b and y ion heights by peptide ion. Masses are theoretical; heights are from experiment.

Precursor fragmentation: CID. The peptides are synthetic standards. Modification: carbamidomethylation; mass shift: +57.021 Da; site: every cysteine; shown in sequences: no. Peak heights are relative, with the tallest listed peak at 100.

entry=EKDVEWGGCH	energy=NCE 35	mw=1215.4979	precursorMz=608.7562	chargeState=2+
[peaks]
mz: 258.145, int: 15 = b2
mz: 301.145, int: 19 = b5^2
mz: 316.107, int: 8 = y2
mz: 373.129, int: 29 = y3
mz: 373.140, int: 29 = y6^2
mz: 373.172, int: 29 = b3
mz: 394.185, int: 3 = b6^2
mz: 430.150, int: 100 = y4
mz: 451.206, int: 7 = b8^2
mz: 472.240, int: 16 = b4
mz: 480.187, int: 8 = y8^2
mz: 531.221, int: 9 = b9^2
mz: 544.235, int: 65 = y9^2
mz: 601.283, int: 31 = b5
mz: 616.230, int: 93 = y5
mz: 745.272, int: 85 = y6
mz: 787.362, int: 19 = b6
mz: 844.341, int: 50 = y7
mz: 844.384, int: 50 = b7
mz: 901.405, int: 5 = b8
mz: 959.368, int: 92 = y8
mz: 1061.436, int: 17 = b9
mz: 1087.463, int: 1 = y9
$$$$

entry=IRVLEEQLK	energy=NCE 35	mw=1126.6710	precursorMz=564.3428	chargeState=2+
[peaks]
mz: 259.153, int: 2 = y4^2
mz: 260.197, int: 18 = y2
mz: 270.192, int: 10 = b2
mz: 306.197, int: 2 = b5^2
mz: 369.261, int: 8 = b3
mz: 380.216, int: 3 = y6^2
mz: 388.255, int: 15 = y3
mz: 429.750, int: 1 = y7^2
mz: 434.748, int: 13 = b7^2
mz: 482.345, int: 22 = b4
mz: 491.290, int: 5 = b8^2
mz: 507.801, int: 4 = y8^2
mz: 517.298, int: 46 = y4
mz: 611.388, int: 72 = b5
mz: 646.341, int: 10 = y5
mz: 740.430, int: 57 = b6
mz: 759.425, int: 9 = y6
mz: 858.493, int: 27 = y7
mz: 868.489, int: 99 = b7
mz: 981.573, int: 100 = b8
mz: 1014.594, int: 1 = y8
$$$$

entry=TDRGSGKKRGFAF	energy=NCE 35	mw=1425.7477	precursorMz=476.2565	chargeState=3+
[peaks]
mz: 166.086, int: 14 = y1
mz: 187.095, int: 1 = b3^2
mz: 217.082, int: 1 = b2
mz: 237.123, int: 4 = y2
mz: 259.122, int: 1 = b5^2
mz: 299.161, int: 1 = y5^2
mz: 351.680, int: 2 = b7^2
mz: 363.208, int: 6 = y6^2
mz: 373.183, int: 4 = b3
mz: 384.192, int: 1 = y3
mz: 415.728, int: 19 = b8^2
mz: 427.256, int: 37 = y7^2
mz: 430.204, int: 2 = b4
mz: 441.213, int: 1 = y4
mz: 455.767, int: 11 = y8^2
mz: 493.778, int: 5 = b9^2
mz: 499.283, int: 1 = y9^2
mz: 517.237, int: 2 = b5
mz: 522.289, int: 3 = b10^2
mz: 527.793, int: 3 = y10^2
mz: 574.258, int: 12 = b6
mz: 595.823, int: 16 = b11^2
mz: 597.314, int: 9 = y5
mz: 631.342, int: 100 = b12^2
mz: 663.357, int: 1 = y12^2
mz: 702.353, int: 7 = b7
mz: 725.409, int: 9 = y6
mz: 830.448, int: 1 = b8
mz: 853.504, int: 1 = y7
mz: 910.526, int: 1 = y8
mz: 997.558, int: 1 = y9
mz: 1043.570, int: 1 = b10
$$$$

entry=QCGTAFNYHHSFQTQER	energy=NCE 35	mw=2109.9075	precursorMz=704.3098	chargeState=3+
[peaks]
mz: 267.138, int: 1 = y4^2
mz: 289.096, int: 3 = b2
mz: 304.162, int: 2 = y2
mz: 331.167, int: 1 = y5^2
mz: 346.118, int: 1 = b3
mz: 432.220, int: 2 = y3
mz: 447.166, int: 2 = b4
mz: 448.217, int: 2 = y7^2
mz: 516.747, int: 20 = y8^2
mz: 518.203, int: 3 = b5
mz: 533.268, int: 10 = y4
mz: 540.222, int: 4 = b9^2
mz: 585.276, int: 21 = y9^2
mz: 608.751, int: 24 = b10^2
mz: 652.267, int: 3 = b11^2
mz: 661.326, int: 13 = y5
mz: 665.271, int: 1 = b6
mz: 666.808, int: 24 = y10^2
mz: 723.829, int: 22 = y11^2
mz: 725.802, int: 2 = b12^2
mz: 779.314, int: 1 = b7
mz: 789.831, int: 2 = b13^2
mz: 797.363, int: 100 = y12^2
mz: 808.395, int: 11 = y6
mz: 832.882, int: 68 = y13^2
mz: 840.355, int: 1 = b14^2
mz: 883.406, int: 11 = y14^2
mz: 895.427, int: 24 = y7
mz: 911.916, int: 76 = y15^2
mz: 942.377, int: 1 = b8
mz: 968.905, int: 1 = b16^2
mz: 991.932, int: 2 = y16^2
mz: 1032.486, int: 11 = y8
mz: 1079.436, int: 1 = b9
mz: 1169.545, int: 1 = y9
mz: 1216.495, int: 1 = b10
$$$$

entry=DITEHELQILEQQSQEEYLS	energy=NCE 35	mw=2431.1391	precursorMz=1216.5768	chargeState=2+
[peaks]
mz: 382.197, int: 1 = y3
mz: 459.209, int: 1 = b4
mz: 511.240, int: 1 = y4
mz: 596.267, int: 2 = b5
mz: 640.282, int: 2 = y5
mz: 661.335, int: 1 = b11^2
mz: 725.310, int: 4 = b6
mz: 725.365, int: 4 = b12^2
mz: 768.341, int: 2 = y6
mz: 789.394, int: 1 = b13^2
mz: 838.394, int: 13 = b7
mz: 855.373, int: 8 = y7
mz: 896.939, int: 1 = b15^2
mz: 961.461, int: 5 = b16^2
mz: 966.453, int: 26 = b8
mz: 983.432, int: 12 = y8
mz: 987.476, int: 2 = y16^2
mz: 1025.982, int: 18 = b17^2
mz: 1051.997, int: 6 = y17^2
mz: 1079.537, int: 55 = b9
mz: 1102.521, int: 6 = y18^2
mz: 1107.513, int: 68 = b18^2
mz: 1111.490, int: 24 = y9
mz: 1159.063, int: 1 = y19^2
mz: 1164.056, int: 100 = b19^2
mz: 1192.621, int: 49 = b10
mz: 1240.533, int: 9 = y10
mz: 1321.663, int: 39 = b11
mz: 1353.617, int: 20 = y11
mz: 1449.722, int: 25 = b12
mz: 1466.701, int: 7 = y12
mz: 1577.781, int: 26 = b13
mz: 1594.760, int: 4 = y13
mz: 1664.813, int: 5 = b14
mz: 1707.844, int: 1 = y14
mz: 1792.871, int: 7 = b15
mz: 1836.886, int: 1 = y15
mz: 1921.914, int: 4 = b16
mz: 1973.945, int: 1 = y16
$$$$

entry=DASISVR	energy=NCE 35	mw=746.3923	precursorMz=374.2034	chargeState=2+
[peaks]
mz: 175.119, int: 3 = y1
mz: 187.071, int: 33 = b2
mz: 237.655, int: 2 = y4^2
mz: 274.103, int: 25 = b3
mz: 274.187, int: 25 = y2
mz: 281.171, int: 7 = y5^2
mz: 316.690, int: 2 = y6^2
mz: 361.219, int: 72 = y3
mz: 387.187, int: 7 = b4
mz: 474.219, int: 36 = b5
mz: 474.303, int: 36 = y4
mz: 561.336, int: 100 = y5
mz: 573.288, int: 1 = b6
mz: 632.373, int: 1 = y6
$$$$

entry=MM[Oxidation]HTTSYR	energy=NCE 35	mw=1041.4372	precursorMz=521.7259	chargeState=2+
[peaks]
mz: 175.119, int: 4 = y1
mz: 259.099, int: 1 = b4^2
mz: 279.083, int: 15 = b2
mz: 309.622, int: 1 = b5^2
mz: 314.158, int: 1 = y5^2
mz: 338.182, int: 5 = y2
mz: 353.138, int: 2 = b6^2
mz: 382.688, int: 79 = y6^2
mz: 416.142, int: 12 = b3
mz: 425.214, int: 10 = y3
mz: 456.206, int: 18 = y7^2
mz: 517.190, int: 4 = b4
mz: 526.262, int: 4 = y4
mz: 618.237, int: 7 = b5
mz: 627.310, int: 37 = y5
mz: 705.269, int: 2 = b6
mz: 764.369, int: 100 = y6
mz: 868.333, int: 1 = b7
mz: 911.404, int: 4 = y7
$$$$

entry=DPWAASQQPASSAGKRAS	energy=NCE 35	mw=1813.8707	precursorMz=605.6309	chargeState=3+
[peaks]
mz: 177.087, int: 1 = y2
mz: 213.087, int: 3 = b2
mz: 231.145, int: 1 = y4^2
mz: 259.656, int: 1 = y5^2
mz: 295.174, int: 1 = y6^2
mz: 333.188, int: 1 = y3
mz: 338.690, int: 1 = y7^2
mz: 382.206, int: 2 = y8^2
mz: 399.166, int: 21 = b3
mz: 461.283, int: 1 = y4
mz: 470.203, int: 26 = b4
mz: 518.305, int: 3 = y5
mz: 530.281, int: 11 = y11^2
mz: 541.241, int: 21 = b5
mz: 589.342, int: 3 = y6
mz: 594.310, int: 19 = y12^2
mz: 628.273, int: 5 = b6
mz: 637.826, int: 47 = y13^2
mz: 673.345, int: 100 = y14^2
mz: 676.374, int: 2 = y7
mz: 708.863, int: 69 = y15^2
mz: 741.852, int: 2 = b15^2
mz: 756.331, int: 4 = b7
mz: 763.406, int: 3 = y8
mz: 801.903, int: 46 = y16^2
mz: 819.903, int: 1 = b16^2
mz: 834.443, int: 1 = y9
mz: 850.429, int: 1 = y17^2
mz: 855.421, int: 2 = b17^2
mz: 884.390, int: 3 = b8
mz: 931.496, int: 6 = y10
mz: 981.442, int: 1 = b9
mz: 1052.480, int: 1 = b10
mz: 1059.554, int: 1 = y11
mz: 1139.512, int: 1 = b11
mz: 1187.613, int: 1 = y12
mz: 1226.544, int: 1 = b12
mz: 1297.581, int: 1 = b13
mz: 1354.602, int: 1 = b14
$$$$

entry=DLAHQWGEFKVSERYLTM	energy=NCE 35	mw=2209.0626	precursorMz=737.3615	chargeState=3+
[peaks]
mz: 219.111, int: 2 = b4^2
mz: 229.118, int: 10 = b2
mz: 251.106, int: 11 = y2
mz: 283.140, int: 1 = b5^2
mz: 300.155, int: 14 = b3
mz: 342.181, int: 4 = y5^2
mz: 364.190, int: 4 = y3
mz: 376.180, int: 5 = b6^2
mz: 437.214, int: 16 = b4
mz: 450.218, int: 6 = y7^2
mz: 469.212, int: 5 = b8^2
mz: 527.253, int: 7 = y4
mz: 542.746, int: 9 = b9^2
mz: 563.800, int: 15 = y9^2
mz: 565.273, int: 23 = b5
mz: 606.793, int: 23 = b10^2
mz: 656.328, int: 61 = b11^2
mz: 683.354, int: 20 = y5
mz: 701.855, int: 16 = y11^2
mz: 730.366, int: 7 = y12^2
mz: 751.352, int: 18 = b6
mz: 764.365, int: 9 = b13^2
mz: 808.374, int: 14 = b7
mz: 812.397, int: 18 = y6
mz: 823.406, int: 54 = y13^2
mz: 842.416, int: 15 = b14^2
mz: 887.435, int: 55 = y14^2
mz: 899.429, int: 100 = y7
mz: 923.947, int: 11 = b15^2
mz: 937.416, int: 61 = b8
mz: 955.965, int: 83 = y15^2
mz: 980.489, int: 87 = b16^2
mz: 991.483, int: 65 = y16^2
mz: 998.498, int: 94 = y8
mz: 1031.013, int: 74 = b17^2
mz: 1084.485, int: 36 = b9
mz: 1126.593, int: 8 = y9
mz: 1212.580, int: 11 = b10
mz: 1273.661, int: 3 = y10
mz: 1311.648, int: 1 = b11
mz: 1398.680, int: 1 = b12
mz: 1402.703, int: 1 = y11
mz: 1459.725, int: 1 = y12
mz: 1645.804, int: 1 = y13
mz: 1773.863, int: 1 = y14
$$$$

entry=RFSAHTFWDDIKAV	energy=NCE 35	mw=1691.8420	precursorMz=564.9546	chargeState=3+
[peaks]
mz: 189.123, int: 7 = y2
mz: 273.168, int: 1 = y5^2
mz: 300.156, int: 16 = b5^2
mz: 304.177, int: 4 = b2
mz: 317.218, int: 7 = y3
mz: 350.680, int: 31 = b6^2
mz: 391.209, int: 20 = b3
mz: 424.214, int: 23 = b7^2
mz: 430.302, int: 42 = y4
mz: 462.246, int: 22 = b4
mz: 497.256, int: 25 = y8^2
mz: 517.254, int: 32 = b8^2
mz: 545.329, int: 12 = y5
mz: 574.767, int: 15 = b9^2
mz: 599.305, int: 16 = b5
mz: 616.309, int: 5 = y10^2
mz: 632.281, int: 100 = b10^2
mz: 660.356, int: 12 = y6
mz: 688.823, int: 44 = b11^2
mz: 695.344, int: 2 = y12^2
mz: 700.353, int: 7 = b6
mz: 752.870, int: 56 = b12^2
mz: 788.389, int: 28 = b13^2
mz: 846.436, int: 28 = y7
mz: 847.421, int: 22 = b7
mz: 993.504, int: 10 = y8
mz: 1033.500, int: 1 = b8
mz: 1094.552, int: 4 = y9
mz: 1148.527, int: 1 = b9
mz: 1263.554, int: 1 = b10
mz: 1376.638, int: 2 = b11
$$$$